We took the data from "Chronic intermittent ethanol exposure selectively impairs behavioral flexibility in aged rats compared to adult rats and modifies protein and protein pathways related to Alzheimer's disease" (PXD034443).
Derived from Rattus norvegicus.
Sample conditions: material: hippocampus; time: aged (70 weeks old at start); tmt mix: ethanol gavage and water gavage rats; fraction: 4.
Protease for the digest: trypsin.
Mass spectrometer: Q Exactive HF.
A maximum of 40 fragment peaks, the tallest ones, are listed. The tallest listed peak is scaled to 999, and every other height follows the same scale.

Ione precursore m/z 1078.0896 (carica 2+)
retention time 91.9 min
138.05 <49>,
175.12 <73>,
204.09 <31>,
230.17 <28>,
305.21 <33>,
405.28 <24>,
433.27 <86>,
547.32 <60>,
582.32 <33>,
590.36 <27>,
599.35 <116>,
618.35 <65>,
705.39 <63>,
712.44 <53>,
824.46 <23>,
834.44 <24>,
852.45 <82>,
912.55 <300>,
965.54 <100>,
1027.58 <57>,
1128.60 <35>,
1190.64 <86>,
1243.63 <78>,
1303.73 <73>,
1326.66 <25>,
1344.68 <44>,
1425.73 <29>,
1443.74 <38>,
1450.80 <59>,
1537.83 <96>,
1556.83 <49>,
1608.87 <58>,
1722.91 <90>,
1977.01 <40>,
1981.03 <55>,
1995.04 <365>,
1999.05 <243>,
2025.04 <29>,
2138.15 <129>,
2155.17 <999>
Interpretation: [TMTpro]-QNASFLYDTVLPVVER (0.99)
PTMs: a TMTpro tag on the N-terminus
Theoretical neutral mass: 2154.1646 Da
Error: +0.0 ppm
Explained intensity: 75%
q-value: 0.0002
Source protein: Exocyst complex component 8 (Exoc8, O54924)
Species: Rattus norvegicus
Stretches of unproven order: P12-E15
Peak annotations: prec = 2155.17, y8 = 912.55, y5 = 599.35, b6 = 965.54, y13 = 1537.83, y15 = 1722.91, b1 = 433.27, y10 = 1190.64, b5 = 852.45, b8 = 1243.63, y1 = 175.12, y11 = 1303.73, b3 = 618.35, b4 = 705.39, b2 = 547.32, y12 = 1450.80, y14 = 1608.87, y9 = 1027.58, y6 = 712.44, b11 = 1556.83, b9 = 1344.68, b10 = 1443.74, b7 = 1128.60, y5-NH3 = 582.32, whole tag = 305.21, b10-H2O = 1425.73, a3 = 590.36, b9-H2O = 1326.66, b5-H2O = 834.44, a1 = 405.28, a5 = 824.46